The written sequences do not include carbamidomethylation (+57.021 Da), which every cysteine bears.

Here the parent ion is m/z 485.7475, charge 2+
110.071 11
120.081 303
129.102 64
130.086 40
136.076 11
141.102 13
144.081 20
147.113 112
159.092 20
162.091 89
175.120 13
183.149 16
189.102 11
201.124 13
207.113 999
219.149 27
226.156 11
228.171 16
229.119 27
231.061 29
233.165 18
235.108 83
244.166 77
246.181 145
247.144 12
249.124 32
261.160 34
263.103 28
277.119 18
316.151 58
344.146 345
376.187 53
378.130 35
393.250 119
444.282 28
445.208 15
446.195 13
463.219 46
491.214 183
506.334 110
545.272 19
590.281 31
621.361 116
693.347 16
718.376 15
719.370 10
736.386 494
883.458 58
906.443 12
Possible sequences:
1. SFDDLFVK (very strong)
Modified residues: none | Molecular formula: C46H67N9O14 | Theoretical neutral mass: 969.4807 Da | Error: -0.3 ppm | Matched intensity: 86% | Backbone bonds with an ion: 7 of 7 | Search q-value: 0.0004 | Source protein: Uncharacterized protein (g.43786, A0A1B6FBW4) | Location: 671-678 | Cleavage: one end was not made by the enzyme
Labelled peaks: immonium F at 120.081; y1-H2O at 129.102; y1-NH3 at 130.086; y1 at 147.113; internal-DL-CO at 201.124; a2 at 207.113; internal-FV-CO at 219.149; y2-H2O at 228.171; internal-DL at 229.119; internal-DD at 231.061; internal-LF-CO at 233.165; b2 at 235.108; y2 at 246.181; internal-FV at 247.144; internal-LF at 261.160; internal-FD at 263.103; internal-DDL at 344.146; internal-DLF at 376.187; internal-FDD at 378.130; y3 at 393.250; internal-FDDL at 491.214; y4 at 506.334; y5 at 621.361; y6-H2O at 718.376; y6 at 736.386; y7 at 883.458

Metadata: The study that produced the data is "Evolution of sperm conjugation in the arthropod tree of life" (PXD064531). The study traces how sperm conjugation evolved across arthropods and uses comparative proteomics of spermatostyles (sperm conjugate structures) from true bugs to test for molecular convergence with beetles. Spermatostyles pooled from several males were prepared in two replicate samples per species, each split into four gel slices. The digesting enzyme was trypsin. Acquisition instrument: Orbitrap Fusion Lumos.